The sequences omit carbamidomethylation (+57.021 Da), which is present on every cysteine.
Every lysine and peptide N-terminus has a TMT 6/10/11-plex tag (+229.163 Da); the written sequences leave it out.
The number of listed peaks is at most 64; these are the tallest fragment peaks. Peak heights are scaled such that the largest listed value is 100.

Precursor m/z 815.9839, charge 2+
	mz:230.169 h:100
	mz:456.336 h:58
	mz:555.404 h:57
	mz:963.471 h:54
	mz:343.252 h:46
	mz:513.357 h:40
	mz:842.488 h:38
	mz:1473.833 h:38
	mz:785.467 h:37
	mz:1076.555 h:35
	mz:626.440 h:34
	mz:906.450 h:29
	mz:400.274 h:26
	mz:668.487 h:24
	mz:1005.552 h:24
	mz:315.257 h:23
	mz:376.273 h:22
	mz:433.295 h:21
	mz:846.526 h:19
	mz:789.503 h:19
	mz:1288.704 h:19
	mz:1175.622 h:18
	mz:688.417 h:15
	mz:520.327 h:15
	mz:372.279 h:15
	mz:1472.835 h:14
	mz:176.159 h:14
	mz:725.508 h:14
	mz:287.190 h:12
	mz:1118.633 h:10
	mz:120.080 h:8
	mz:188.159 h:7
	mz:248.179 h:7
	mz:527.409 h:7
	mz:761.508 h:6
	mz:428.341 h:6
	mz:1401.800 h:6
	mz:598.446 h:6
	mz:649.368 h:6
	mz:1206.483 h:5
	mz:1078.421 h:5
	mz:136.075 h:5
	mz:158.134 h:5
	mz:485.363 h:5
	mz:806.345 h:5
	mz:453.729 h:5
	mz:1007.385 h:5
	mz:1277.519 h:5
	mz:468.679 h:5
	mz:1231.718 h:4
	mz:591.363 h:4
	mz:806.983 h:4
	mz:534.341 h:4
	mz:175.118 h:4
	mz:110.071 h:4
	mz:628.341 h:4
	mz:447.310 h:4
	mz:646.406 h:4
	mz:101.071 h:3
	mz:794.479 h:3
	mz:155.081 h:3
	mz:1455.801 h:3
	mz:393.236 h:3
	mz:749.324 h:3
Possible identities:
- ILVLGPCESGK [near certain]
Modified residues: only the fixed ones | Chemical formula: C67[13C]8H129N15[15N]2O20S | Calculated mass: 1629.9530 Da | Error: +0.2 ppm | Cleavages seen: 9 of 10 | Species: Nematostella vectensis | Neutral mass: 1629.953 Da | Order not fixed by the main ion series: P6-C7
Ion assignments:
	mz:230.169 h:100 assignment:whole tag
	mz:456.336 h:58 assignment:b2
	mz:555.404 h:57 assignment:b3
	mz:963.471 h:54 assignment:y7
	mz:343.252 h:46 assignment:b1
	mz:513.357 h:40 assignment:unassigned
	mz:842.488 h:38 assignment:unassigned
	mz:1473.833 h:38 assignment:unassigned
	mz:785.467 h:37 assignment:unassigned
	mz:1076.555 h:35 assignment:y8
	mz:626.440 h:34 assignment:unassigned
	mz:906.450 h:29 assignment:y6
	mz:400.274 h:26 assignment:unassigned
	mz:668.487 h:24 assignment:b4
	mz:1005.552 h:24 assignment:unassigned
	mz:315.257 h:23 assignment:a1
	mz:376.273 h:22 assignment:y1
	mz:433.295 h:21 assignment:y2
	mz:846.526 h:19 assignment:unassigned
	mz:789.503 h:19 assignment:unassigned
	mz:1288.704 h:19 assignment:y10
	mz:1175.622 h:18 assignment:y9
	mz:688.417 h:15 assignment:unassigned
	mz:520.327 h:15 assignment:y3
	mz:372.279 h:15 assignment:unassigned
	mz:1472.835 h:14 assignment:unassigned
	mz:176.159 h:14 assignment:unassigned
	mz:725.508 h:14 assignment:b5
	mz:287.190 h:12 assignment:unassigned
	mz:1118.633 h:10 assignment:unassigned
	mz:120.080 h:8 assignment:unassigned
	mz:188.159 h:7 assignment:unassigned
	mz:248.179 h:7 assignment:unassigned
	mz:527.409 h:7 assignment:a3
	mz:761.508 h:6 assignment:unassigned
	mz:428.341 h:6 assignment:a2
	mz:1401.800 h:6 assignment:unassigned
	mz:598.446 h:6 assignment:unassigned
	mz:649.368 h:6 assignment:y4
	mz:1206.483 h:5 assignment:unassigned
	mz:1078.421 h:5 assignment:unassigned
	mz:136.075 h:5 assignment:unassigned
	mz:158.134 h:5 assignment:unassigned
	mz:485.363 h:5 assignment:unassigned
	mz:806.345 h:5 assignment:unassigned
	mz:453.729 h:5 assignment:y6^2
	mz:1007.385 h:5 assignment:unassigned
	mz:1277.519 h:5 assignment:unassigned
	mz:468.679 h:5 assignment:unassigned
	mz:1231.718 h:4 assignment:unassigned
	mz:591.363 h:4 assignment:unassigned
	mz:806.983 h:4 assignment:unassigned
	mz:534.341 h:4 assignment:unassigned
	mz:175.118 h:4 assignment:unassigned
	mz:110.071 h:4 assignment:unassigned
	mz:628.341 h:4 assignment:unassigned
	mz:447.310 h:4 assignment:unassigned
	mz:646.406 h:4 assignment:unassigned
	mz:101.071 h:3 assignment:unassigned
	mz:794.479 h:3 assignment:unassigned
	mz:155.081 h:3 assignment:int. GP
	mz:1455.801 h:3 assignment:unassigned
	mz:393.236 h:3 assignment:unassigned
	mz:749.324 h:3 assignment:unassigned

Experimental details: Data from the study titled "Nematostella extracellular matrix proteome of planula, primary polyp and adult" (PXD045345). The sample was obtained from Nematostella vectensis. Experimental condition: material: decellularized mesoglea (extracellular matrix). The protease used was trypsin. The instrument in this experiment was Q Exactive.